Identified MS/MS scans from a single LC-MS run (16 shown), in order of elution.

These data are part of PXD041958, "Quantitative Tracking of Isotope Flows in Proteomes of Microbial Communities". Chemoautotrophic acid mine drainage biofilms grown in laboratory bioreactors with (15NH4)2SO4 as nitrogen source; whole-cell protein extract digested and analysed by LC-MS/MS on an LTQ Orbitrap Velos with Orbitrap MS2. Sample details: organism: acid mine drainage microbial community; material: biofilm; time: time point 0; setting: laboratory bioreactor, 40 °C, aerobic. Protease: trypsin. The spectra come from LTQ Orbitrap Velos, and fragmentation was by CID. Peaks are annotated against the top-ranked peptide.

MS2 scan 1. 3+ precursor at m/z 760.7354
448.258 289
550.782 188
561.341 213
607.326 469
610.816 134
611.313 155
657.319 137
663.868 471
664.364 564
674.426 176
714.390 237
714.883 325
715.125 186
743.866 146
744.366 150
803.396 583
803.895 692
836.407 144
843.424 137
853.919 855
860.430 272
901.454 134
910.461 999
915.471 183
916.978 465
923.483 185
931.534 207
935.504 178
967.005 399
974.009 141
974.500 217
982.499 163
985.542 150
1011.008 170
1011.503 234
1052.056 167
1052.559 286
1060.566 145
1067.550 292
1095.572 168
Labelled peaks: {"448.26": "y4", "561.34": "y5 +L", "674.43": "y6 +L", "931.53": "y9 +GEA", "1060.57": "y10 +E", "974.50": "b10"}
Top candidate: SPAVSNLSFAFVEGEALLMGLK (90%)

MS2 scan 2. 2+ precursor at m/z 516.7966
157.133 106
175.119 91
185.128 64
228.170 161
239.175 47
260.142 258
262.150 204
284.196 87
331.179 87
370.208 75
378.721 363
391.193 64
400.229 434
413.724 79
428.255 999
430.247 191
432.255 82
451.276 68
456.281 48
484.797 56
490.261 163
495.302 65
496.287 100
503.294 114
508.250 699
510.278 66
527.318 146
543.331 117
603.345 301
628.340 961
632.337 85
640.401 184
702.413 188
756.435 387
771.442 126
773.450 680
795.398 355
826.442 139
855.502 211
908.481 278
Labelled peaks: {"175.12": "y1 +R", "262.15": "y2 +S", "391.19": "y3 +E", "490.26": "y4 +V", "603.35": "y5 +I", "702.41": "y6 +V", "773.45": "y7 +A", "451.28": "y8²⁺ +K", "260.14": "b2 +MK", "331.18": "b3 +A", "430.25": "b4 +V", "543.33": "b5 +I", "771.44": "b7 +VE", "284.20": "int AVI"}
Top candidate: MKAVIVESR (99%)

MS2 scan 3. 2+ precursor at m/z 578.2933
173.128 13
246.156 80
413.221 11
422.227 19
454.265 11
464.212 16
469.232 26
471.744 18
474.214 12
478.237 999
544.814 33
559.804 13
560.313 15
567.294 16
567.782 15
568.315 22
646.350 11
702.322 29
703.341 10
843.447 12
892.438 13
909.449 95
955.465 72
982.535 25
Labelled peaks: {"474.21": "y4", "702.32": "y6 +EV", "955.47": "y9 +PGV", "478.24": "y9²⁺", "454.27": "b5", "469.23": "y9-H2O²⁺", "173.13": "a2"}
Top candidate: SLPGVEVSHCK (90%)

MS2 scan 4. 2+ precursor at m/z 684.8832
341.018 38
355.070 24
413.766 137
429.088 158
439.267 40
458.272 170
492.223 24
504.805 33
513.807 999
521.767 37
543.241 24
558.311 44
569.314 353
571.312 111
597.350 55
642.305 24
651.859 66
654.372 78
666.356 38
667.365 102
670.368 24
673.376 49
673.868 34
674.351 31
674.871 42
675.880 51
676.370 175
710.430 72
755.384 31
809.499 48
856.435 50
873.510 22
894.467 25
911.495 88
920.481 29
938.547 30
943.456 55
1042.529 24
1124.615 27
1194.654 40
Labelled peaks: {"458.27": "y4", "413.77": "y7²⁺ +VIR", "513.81": "y9²⁺ +AE", "543.24": "b5", "642.31": "b6 +V", "911.50": "b8 +IR", "1194.65": "b11 +PVS", "597.35": "y5-NH3", "710.43": "y6-NH3", "809.50": "y7-NH3", "938.55": "y8-NH3", "504.81": "y9-H2O²⁺", "1124.62": "y10-NH3", "894.47": "b8-NH3", "675.88": "precursor-H2O²⁺", "676.37": "precursor-NH3²⁺"}
Top candidate: NLDAEVIRPVSR (99%)

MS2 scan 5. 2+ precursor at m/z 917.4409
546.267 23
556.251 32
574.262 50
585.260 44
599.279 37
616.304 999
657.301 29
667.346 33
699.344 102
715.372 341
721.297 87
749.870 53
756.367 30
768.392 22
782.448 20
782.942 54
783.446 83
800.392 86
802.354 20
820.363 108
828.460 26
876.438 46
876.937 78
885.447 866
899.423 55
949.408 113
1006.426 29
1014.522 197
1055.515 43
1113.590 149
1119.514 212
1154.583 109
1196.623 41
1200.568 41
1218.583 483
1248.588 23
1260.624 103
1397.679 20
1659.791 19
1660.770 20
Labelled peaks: {"616.30": "y5", "715.37": "y6 +V", "828.46": "y7 +I", "1014.52": "y9 +EG", "1113.59": "y10 +V", "1260.62": "y11 +M[+15.9949]", "1397.68": "y12 +H", "699.34": "y12²⁺", "749.87": "y13²⁺ +T", "800.39": "y14²⁺ +T", "574.26": "b5", "721.30": "b6 +M[+15.9949]", "820.36": "b7 +V", "949.41": "b8 +E", "1006.43": "b9 +G", "1119.51": "b10 +I", "1218.58": "b11 +V", "599.28": "y5-NH3", "1196.62": "y11-CH4SO", "667.35": "y12-CH4SO²⁺", "768.39": "y14-CH4SO²⁺", "556.25": "b5-H2O", "657.30": "b6-CH4SO", "756.37": "b7-CH4SO", "802.35": "b7-H2O", "1055.52": "b10-CH4SO", "1154.58": "b11-CH4SO", "1200.57": "b11-H2O", "546.27": "a5", "885.45": "precursor-CH4SO²⁺"}
Top candidate: SFTTHM[+15.9949]VEGIVPNTER (99%)

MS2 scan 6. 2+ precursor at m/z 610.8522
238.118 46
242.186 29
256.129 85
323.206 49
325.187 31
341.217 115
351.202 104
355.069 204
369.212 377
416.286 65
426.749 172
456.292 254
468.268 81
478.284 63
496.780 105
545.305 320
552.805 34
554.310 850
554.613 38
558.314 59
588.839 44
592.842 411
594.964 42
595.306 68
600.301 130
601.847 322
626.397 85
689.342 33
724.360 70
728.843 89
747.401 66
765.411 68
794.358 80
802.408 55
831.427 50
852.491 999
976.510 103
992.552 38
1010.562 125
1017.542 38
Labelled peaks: {"456.29": "y4", "626.40": "y6 +GI", "852.49": "y8 +PE", "426.75": "y8²⁺", "1010.56": "y10 +GT", "554.31": "y11²⁺ +P", "369.21": "b4", "595.31": "b6 +PE", "765.41": "b8 +GI", "468.27": "y9-H2O²⁺", "992.55": "y10-H2O", "496.78": "y10-H2O²⁺", "545.31": "y11-H2O²⁺", "351.20": "b4-H2O", "747.40": "b8-H2O", "341.22": "a4", "601.85": "precursor-H2O²⁺", "238.12": "int PGT-H2O", "256.13": "int PGT"}
Top candidate: IPGTPEGIPAIR (90%)

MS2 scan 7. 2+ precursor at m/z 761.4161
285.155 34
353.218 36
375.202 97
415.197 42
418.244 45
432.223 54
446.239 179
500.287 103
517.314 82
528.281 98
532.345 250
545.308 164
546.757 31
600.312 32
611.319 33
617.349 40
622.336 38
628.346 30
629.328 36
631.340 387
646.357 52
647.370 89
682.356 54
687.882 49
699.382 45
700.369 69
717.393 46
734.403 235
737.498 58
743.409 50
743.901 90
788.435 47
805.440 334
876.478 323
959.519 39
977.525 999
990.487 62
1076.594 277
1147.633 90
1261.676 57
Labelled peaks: {"532.35": "y5", "647.37": "y6 +D", "734.40": "y7 +S", "805.44": "y8 +A", "876.48": "y9 +A", "977.53": "y10 +T", "1076.59": "y11 +V", "1147.63": "y12 +A", "1261.68": "y13 +N", "631.34": "y13²⁺", "687.88": "y14²⁺ +L", "375.20": "b3 +FLN", "446.24": "b4 +A", "545.31": "b5 +V", "646.36": "b6 +T", "717.39": "b7 +A", "788.44": "b8 +A", "990.49": "b10 +SD", "959.52": "y10-H2O", "622.34": "y13-H2O²⁺", "528.28": "b5-NH3", "628.35": "b6-H2O", "629.33": "b6-NH3", "699.38": "b7-H2O", "700.37": "b7-NH3", "418.24": "a4", "517.31": "a5", "285.16": "int NAV"}
Top candidate: FLNAVTAASDSLGKK (99%)

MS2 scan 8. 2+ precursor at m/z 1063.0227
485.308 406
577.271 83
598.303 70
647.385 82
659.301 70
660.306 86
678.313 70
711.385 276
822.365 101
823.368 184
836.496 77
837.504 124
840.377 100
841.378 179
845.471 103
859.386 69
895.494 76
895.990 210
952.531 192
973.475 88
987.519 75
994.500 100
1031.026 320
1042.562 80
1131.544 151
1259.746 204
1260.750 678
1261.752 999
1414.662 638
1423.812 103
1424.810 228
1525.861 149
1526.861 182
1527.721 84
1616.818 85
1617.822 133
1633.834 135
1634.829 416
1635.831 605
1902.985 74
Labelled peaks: {"577.27": "y5", "973.48": "y9", "1131.54": "y11 +GT", "1414.66": "y14 +PGE", "598.30": "b5", "711.39": "b6 +L", "994.50": "b9 +PGE", "647.39": "b6-CH4SO", "987.52": "b10-CH4SO", "1031.03": "precursor-CH4SO²⁺"}
Top candidate: HVITM[+15.9949]LPGEGTGPEICEAVR (90%)

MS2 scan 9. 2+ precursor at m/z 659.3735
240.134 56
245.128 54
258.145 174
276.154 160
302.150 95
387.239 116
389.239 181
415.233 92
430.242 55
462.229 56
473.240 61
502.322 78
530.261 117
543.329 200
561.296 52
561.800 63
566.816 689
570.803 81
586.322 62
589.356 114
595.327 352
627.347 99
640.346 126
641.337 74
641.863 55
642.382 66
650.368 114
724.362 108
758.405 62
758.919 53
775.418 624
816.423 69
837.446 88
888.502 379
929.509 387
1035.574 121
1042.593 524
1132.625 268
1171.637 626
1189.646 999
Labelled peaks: {"276.15": "y2 +EK", "389.24": "y3 +L", "502.32": "y4 +L", "589.36": "y5 +S", "775.42": "y7 +DA", "888.50": "y8 +I", "1035.57": "y9 +F", "1132.63": "y10 +P", "566.82": "y10²⁺", "1189.65": "y11 +G", "595.33": "y11²⁺", "430.24": "b4", "543.33": "b5 +I", "816.42": "b8 +DAS", "929.51": "b9 +L", "1042.59": "b10 +L", "1171.64": "b11 +E", "586.32": "b11²⁺", "258.15": "y2-H2O", "642.38": "y6-H2O", "640.35": "b6-H2O", "650.37": "precursor-H2O²⁺", "245.13": "int PF", "302.15": "int GPF", "415.23": "int GPFI", "473.24": "int PFID"}
Top candidate: KGPFIDASLLEK (99%)

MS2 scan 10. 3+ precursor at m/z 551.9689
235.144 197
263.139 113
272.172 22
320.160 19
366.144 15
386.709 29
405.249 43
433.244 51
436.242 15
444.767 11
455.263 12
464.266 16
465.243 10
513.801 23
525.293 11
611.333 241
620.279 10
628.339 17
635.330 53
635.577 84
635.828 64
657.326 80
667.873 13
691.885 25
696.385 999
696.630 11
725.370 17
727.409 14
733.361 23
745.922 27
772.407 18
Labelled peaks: {"611.33": "y11²⁺", "667.87": "y12²⁺ +L", "696.39": "y13²⁺ +G", "745.92": "y14²⁺ +V", "263.14": "b2 +YV", "320.16": "b3 +G", "433.24": "b4 +L", "235.14": "a2", "405.25": "a4"}
Top candidate: YVGLPVEIGVSEVHR (90%)

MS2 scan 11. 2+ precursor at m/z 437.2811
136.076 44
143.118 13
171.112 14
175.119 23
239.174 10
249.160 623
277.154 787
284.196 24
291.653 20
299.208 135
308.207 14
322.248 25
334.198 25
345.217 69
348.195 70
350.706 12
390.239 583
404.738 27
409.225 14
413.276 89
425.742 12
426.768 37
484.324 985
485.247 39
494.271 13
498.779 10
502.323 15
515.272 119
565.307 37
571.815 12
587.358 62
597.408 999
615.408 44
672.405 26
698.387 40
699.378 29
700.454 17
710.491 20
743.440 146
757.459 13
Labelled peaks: {"175.12": "y1 +R", "484.32": "y4 +PIV", "597.41": "y5 +L", "299.21": "y5²⁺", "710.49": "y6 +L", "277.15": "b2 +YL", "390.24": "b3 +L", "249.16": "a2", "136.08": "Y immonium"}
Top candidate: YLLPIVR (85%)

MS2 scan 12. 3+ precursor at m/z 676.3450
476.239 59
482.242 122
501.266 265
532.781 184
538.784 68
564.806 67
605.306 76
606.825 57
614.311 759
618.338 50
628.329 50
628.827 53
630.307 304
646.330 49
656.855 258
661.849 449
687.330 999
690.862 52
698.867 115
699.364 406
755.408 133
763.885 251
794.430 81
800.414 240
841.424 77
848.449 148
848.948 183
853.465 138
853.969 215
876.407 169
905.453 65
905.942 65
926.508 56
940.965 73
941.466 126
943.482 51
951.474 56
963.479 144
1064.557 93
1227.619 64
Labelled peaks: {"501.27": "y5", "630.31": "y6 +E", "687.33": "y7 +G", "800.41": "y8 +I", "963.48": "y9 +Y", "482.24": "y9²⁺", "538.78": "y10²⁺ +L", "951.47": "b8", "476.24": "b8²⁺", "1064.56": "b9 +L", "532.78": "b9²⁺", "1227.62": "b10 +Y", "614.31": "b10²⁺", "699.36": "b12²⁺ +IG", "763.89": "b13²⁺ +E", "940.97": "b17²⁺", "605.31": "b10-H2O²⁺", "661.85": "b11-H2O²⁺", "941.47": "b17²⁺ 13C"}
Top candidate: EGHIQSWLLYIGEPDAAK (90%)

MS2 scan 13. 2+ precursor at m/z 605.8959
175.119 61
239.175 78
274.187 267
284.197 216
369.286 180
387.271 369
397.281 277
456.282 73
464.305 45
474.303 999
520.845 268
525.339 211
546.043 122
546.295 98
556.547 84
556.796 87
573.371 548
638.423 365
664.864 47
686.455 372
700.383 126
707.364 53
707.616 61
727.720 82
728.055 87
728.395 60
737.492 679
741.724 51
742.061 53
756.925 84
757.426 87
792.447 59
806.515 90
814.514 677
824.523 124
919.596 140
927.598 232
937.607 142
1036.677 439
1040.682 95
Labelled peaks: {"175.12": "y1 +R", "274.19": "y2 +V", "387.27": "y3 +L", "474.30": "y4 +S", "573.37": "y5 +V", "686.46": "y6 +L", "814.51": "y7 +Q", "927.60": "y8 +I", "464.31": "y8²⁺", "1040.68": "y9 +L", "520.85": "y9²⁺", "284.20": "b3 +VAL", "397.28": "b4 +I", "525.34": "b5 +Q", "638.42": "b6 +L", "737.49": "b7 +V", "824.52": "b8 +S", "937.61": "b9 +L", "1036.68": "b10 +V", "806.52": "b8-H2O", "919.60": "b9-H2O", "369.29": "a4"}
Top candidate: VALIQLVSLVR (99%)

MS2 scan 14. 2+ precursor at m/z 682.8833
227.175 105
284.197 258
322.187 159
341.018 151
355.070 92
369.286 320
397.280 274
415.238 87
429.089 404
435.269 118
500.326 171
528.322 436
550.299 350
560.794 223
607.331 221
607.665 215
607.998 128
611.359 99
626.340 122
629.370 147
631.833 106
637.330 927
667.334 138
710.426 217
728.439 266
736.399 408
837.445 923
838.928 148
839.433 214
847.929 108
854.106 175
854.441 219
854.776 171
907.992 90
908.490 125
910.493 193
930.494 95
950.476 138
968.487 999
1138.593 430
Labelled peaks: {"322.19": "y2 +FR", "435.27": "y3 +I", "550.30": "y4 +D", "637.33": "y5 +S", "736.40": "y6 +V", "837.45": "y7 +T", "968.49": "y8 +M", "1138.59": "y10 +GL", "626.34": "y11²⁺ +L", "227.18": "b2 +LL", "284.20": "b3 +G", "397.28": "b4 +L", "528.32": "b5 +M", "629.37": "b6 +T", "728.44": "b7 +V", "930.49": "b9 +SD", "950.48": "y8-H2O", "560.79": "y10-H2O²⁺", "611.36": "b6-H2O", "710.43": "b7-H2O", "369.29": "a4", "500.33": "a5", "415.24": "int LGLM"}
Top candidate: LLGLMTVSDIFR (99%)

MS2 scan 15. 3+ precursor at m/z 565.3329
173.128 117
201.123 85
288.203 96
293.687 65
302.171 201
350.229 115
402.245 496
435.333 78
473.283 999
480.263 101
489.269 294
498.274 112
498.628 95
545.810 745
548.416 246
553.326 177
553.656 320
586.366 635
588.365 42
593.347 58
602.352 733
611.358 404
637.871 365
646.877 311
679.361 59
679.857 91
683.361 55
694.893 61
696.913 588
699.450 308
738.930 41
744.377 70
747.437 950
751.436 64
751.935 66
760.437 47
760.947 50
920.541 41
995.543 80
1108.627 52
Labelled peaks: {"288.20": "y2 +LR", "402.25": "y3 +N", "473.28": "y4 +A", "586.37": "y5 +L", "293.69": "y5²⁺", "699.45": "y6 +I", "350.23": "y6²⁺", "696.91": "y13²⁺", "747.44": "y14²⁺ +T", "498.63": "y14³⁺", "201.12": "b2 +SL", "302.17": "b3 +T", "995.54": "b10", "1108.63": "b11 +I", "738.93": "y14-NH3²⁺", "173.13": "a2"}
Top candidate: SLTPPEIGSLILANLR (90%)

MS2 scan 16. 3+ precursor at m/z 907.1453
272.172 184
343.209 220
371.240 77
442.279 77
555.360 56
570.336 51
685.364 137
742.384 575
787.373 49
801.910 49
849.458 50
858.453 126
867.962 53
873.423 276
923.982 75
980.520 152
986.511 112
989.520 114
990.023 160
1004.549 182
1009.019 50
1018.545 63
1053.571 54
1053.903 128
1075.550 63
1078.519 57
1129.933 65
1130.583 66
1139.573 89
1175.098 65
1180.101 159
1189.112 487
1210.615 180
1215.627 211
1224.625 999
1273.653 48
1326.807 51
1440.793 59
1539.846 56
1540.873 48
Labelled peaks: {"272.17": "y2 +PR", "343.21": "y3 +A", "442.28": "y4 +V", "570.34": "y5 +Q", "685.36": "y6 +D", "742.38": "y7 +G", "873.42": "y8 +M", "986.51": "y9 +L", "1210.62": "y21²⁺", "989.52": "b17²⁺", "1075.55": "b19²⁺ +GD", "1139.57": "b20²⁺ +Q", "1189.11": "b21²⁺ +V", "1224.63": "b22²⁺ +A", "801.91": "b14-H2O²⁺", "858.45": "b15-H2O²⁺", "980.52": "b17-H2O²⁺", "1009.02": "b18-H2O²⁺", "1180.10": "b21-H2O²⁺", "1215.63": "b22-H2O²⁺", "990.02": "b17²⁺ 13C"}
Top candidate: VSIPDYLEADRIFTILMGDQVAPR (90%)